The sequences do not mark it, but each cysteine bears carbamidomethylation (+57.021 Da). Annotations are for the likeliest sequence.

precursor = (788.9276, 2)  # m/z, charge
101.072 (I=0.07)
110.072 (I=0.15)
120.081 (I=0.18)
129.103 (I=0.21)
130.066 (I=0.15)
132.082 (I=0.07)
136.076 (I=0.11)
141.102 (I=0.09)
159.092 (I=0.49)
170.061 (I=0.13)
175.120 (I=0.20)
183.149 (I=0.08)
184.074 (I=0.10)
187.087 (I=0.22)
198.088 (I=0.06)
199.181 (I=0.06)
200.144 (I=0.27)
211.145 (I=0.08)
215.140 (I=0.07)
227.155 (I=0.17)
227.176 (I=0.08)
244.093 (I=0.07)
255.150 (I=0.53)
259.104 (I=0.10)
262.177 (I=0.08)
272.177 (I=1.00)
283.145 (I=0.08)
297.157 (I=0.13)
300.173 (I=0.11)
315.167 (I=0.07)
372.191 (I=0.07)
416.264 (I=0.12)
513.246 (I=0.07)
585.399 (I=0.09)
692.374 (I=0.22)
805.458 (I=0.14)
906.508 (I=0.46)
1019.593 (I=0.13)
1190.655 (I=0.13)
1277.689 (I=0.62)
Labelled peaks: 101.072 imm. Q | 120.081 imm. F | 159.092 imm. W | 175.120 y1 | 215.140 int. IT | 259.104 int. SGN | 272.177 a2 | 300.173 b2 | 372.191 int. ISGN | 416.264 y3 | 692.374 y5 | 805.458 y6 | 906.508 y7 | 1019.593 y8 | 1190.655 y10 | 1277.689 y11
Possible identities: {"WISGNITIFEQLR": "99%"}
Molecular formula: C73H113N19O20; Precursor error: -0.2 ppm; Explained intensity: 56%; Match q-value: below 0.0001; Protein match: Matrix AAA protease MAP-1 (map-1, Q7RVQ0); Residues: 140-152; Observed mass: 1575.841 Da

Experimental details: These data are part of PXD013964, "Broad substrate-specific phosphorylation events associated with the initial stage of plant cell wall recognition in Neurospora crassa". The sample was prepared from Neurospora crassa. The sample: strain: FGSC 2489; genotype: wild type; medium: Vogel's salts, pre-grown on 2% sucrose; treatment: cellobiose; dose: 0.5%; time: 2 minute. Proteolysis was carried out with trypsin. Analysis was carried out on Q Exactive.